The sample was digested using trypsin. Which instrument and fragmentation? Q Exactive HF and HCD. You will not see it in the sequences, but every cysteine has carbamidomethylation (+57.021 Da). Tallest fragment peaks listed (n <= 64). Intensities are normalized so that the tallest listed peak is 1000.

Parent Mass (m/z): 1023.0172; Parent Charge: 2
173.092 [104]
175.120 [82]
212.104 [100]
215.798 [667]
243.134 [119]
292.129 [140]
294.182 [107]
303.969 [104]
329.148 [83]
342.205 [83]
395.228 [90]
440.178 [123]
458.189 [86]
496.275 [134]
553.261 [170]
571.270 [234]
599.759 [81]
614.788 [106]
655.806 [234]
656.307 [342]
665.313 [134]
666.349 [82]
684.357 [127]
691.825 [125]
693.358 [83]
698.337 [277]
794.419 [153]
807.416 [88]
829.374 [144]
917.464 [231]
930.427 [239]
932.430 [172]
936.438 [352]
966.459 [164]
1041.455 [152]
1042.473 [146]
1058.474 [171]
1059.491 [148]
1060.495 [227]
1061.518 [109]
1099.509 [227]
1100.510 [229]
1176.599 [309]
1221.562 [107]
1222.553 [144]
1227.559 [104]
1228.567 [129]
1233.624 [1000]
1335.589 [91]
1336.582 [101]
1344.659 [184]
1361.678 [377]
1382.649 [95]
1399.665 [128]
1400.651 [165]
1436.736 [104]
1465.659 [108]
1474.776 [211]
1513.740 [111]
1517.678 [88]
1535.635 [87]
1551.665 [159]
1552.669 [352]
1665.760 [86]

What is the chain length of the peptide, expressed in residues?
Peptide length = 18 residues.

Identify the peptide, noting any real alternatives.
* EAEQLLQGPLGDQYQTVR - near certain

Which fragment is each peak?
y1 at 175.120, y5 at 666.349, y6 at 794.419, y8 at 966.459, y10 at 1176.599, y11 at 1233.624, y12 at 1361.678, y13 at 1474.776, b4 at 458.189, b5 at 571.270, b6 at 684.357, y9-H2O at 1061.518, y12-NH3 at 1344.659, b4-H2O at 440.178, b5-H2O at 553.261, a2 at 173.092, AEQ internal at 329.148

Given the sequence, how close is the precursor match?
The m/z should be 1023.0185 in theory, so the error is -1.3 ppm.

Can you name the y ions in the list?
y1, y5, y6, y8, y10, y11, y12 and y13.

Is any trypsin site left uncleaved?
No missed sites.